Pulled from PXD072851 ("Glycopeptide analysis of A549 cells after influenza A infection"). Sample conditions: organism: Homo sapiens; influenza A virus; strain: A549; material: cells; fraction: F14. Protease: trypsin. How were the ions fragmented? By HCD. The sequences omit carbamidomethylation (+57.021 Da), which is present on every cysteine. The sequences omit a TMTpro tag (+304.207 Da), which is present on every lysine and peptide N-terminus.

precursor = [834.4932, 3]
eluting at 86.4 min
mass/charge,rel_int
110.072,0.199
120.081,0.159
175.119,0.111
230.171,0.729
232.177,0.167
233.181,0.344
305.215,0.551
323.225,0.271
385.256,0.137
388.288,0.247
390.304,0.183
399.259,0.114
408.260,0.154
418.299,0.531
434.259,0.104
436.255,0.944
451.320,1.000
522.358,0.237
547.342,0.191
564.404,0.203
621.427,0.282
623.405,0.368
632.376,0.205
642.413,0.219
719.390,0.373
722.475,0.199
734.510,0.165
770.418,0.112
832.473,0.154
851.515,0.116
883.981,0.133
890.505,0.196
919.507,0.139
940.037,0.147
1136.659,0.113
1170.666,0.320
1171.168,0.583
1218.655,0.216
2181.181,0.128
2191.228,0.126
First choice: LEGDLSLADKEVTAK, firm, 99%
Mods: only the fixed ones
Formula: C92[13C]21H192N20[15N]6O35
Calculated monoisotopic mass: 2500.4570 Da
Explained intensity: 44%
Cleavages seen: 11 of 14
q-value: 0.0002
From protein: Protein AHNAK2 (AHNAK2, Q8IVF2)
Species: Homo sapiens
Neutral mass: 2500.458 Da
Annotated peaks: 451.320 (y1), 305.215 (tag ion), 418.299 (b1), 719.390 (b4), 623.405 (y3), 522.358 (y2), 642.413 (y6 2+), 1218.655 (b9), 722.475 (y4), 890.505 (b11 2+), 547.342 (b2), 390.304 (a1), 832.473 (b5), 940.037 (b12 2+), 919.507 (b6), 851.515 (y5)